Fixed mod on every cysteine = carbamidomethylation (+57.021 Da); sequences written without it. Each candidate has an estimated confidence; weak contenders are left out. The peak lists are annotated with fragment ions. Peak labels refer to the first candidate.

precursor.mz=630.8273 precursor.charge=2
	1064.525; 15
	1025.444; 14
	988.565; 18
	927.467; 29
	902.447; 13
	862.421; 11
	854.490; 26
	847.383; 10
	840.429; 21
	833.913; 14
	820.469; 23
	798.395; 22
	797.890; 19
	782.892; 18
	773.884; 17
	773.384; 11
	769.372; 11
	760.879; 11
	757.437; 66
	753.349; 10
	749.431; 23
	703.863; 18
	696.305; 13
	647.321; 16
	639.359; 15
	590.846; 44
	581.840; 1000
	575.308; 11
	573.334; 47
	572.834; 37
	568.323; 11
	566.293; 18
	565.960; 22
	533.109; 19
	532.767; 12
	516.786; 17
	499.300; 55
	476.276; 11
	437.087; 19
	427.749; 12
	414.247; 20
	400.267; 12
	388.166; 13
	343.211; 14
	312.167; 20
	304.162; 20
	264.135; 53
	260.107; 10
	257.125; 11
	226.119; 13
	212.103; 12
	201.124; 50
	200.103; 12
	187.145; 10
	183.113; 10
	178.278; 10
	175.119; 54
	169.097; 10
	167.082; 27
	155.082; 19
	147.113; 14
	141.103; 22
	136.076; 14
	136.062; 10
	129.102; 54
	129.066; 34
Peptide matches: unknown

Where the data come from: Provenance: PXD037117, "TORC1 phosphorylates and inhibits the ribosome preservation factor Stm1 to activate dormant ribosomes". The study's record names Saccharomyces cerevisiae and Homo sapiens. Measurements were performed with Orbitrap Fusion Lumos as the instrument.